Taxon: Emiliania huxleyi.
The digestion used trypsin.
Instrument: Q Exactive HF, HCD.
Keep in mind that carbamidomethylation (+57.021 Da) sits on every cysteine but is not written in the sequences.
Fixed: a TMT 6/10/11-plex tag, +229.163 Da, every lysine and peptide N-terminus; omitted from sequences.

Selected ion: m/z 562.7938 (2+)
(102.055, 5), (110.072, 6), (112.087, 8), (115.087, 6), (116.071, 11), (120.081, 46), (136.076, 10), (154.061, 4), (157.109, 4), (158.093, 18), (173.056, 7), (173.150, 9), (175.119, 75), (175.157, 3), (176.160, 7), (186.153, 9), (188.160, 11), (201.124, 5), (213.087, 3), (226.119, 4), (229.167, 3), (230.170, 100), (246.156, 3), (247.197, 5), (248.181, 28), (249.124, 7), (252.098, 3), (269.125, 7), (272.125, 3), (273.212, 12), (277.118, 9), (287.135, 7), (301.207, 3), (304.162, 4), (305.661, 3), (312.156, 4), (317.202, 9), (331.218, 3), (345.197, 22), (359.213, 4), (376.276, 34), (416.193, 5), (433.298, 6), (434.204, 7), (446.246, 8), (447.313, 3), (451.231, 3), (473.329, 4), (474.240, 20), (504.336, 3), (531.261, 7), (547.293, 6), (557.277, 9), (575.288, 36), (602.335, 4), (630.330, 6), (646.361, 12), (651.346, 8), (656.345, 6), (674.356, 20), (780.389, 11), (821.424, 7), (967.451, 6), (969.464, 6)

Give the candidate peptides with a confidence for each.
DETVFER
Chance of being right: 0.99

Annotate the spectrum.
- Imm-E, 102.055
- Imm-R-NH3, 112.087
- Imm-F, 120.081
- y1-H2O, 157.109
- y1-NH3, 158.093
- y1, 175.119
- int. TV, 201.124
- whole tag, 230.170
- int. FE-CO, 249.124
- int. FE, 277.118
- y2-NH3, 287.135
- y2, 304.162
- a1, 317.202
- b1, 345.197
- y3-NH3, 434.204
- a2, 446.246
- y3, 451.231
- b2, 474.240
- a3, 547.293
- b3-H2O, 557.277
- b3, 575.288
- a4, 646.361
- y5, 651.346
- b4-H2O, 656.345
- b4, 674.356
- y6, 780.389
- b5, 821.424

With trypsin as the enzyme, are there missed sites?
No missed cleavages.